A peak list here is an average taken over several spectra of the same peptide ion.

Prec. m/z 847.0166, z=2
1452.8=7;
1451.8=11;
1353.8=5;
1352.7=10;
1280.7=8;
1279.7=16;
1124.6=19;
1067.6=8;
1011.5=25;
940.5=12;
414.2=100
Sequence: KIVDILAEQGIVPGIK
Conf.: fairly high
Other candidates: none in contention
Share of listed intensity explained: 100%; Bonds covered: 7 of 15; Residues whose order the peaks leave open: K1-I2, D4-I5, E8-G10, I11-V12, P13-K16
Annotated peaks: 414.2 y4+, 940.5 y9+, 1011.5 y10+, 1067.6 b10+, 1124.6 y11+, 1279.7 b12+, 1280.7 b12+ isotope, 1352.7 y13+, 1353.8 y13+ isotope, 1451.8 y14+, 1452.8 y14+ isotope

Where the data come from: Organism(s): Zea mays. Fragmentation was done with HCD. Fragment tolerance: 0.5 m/z.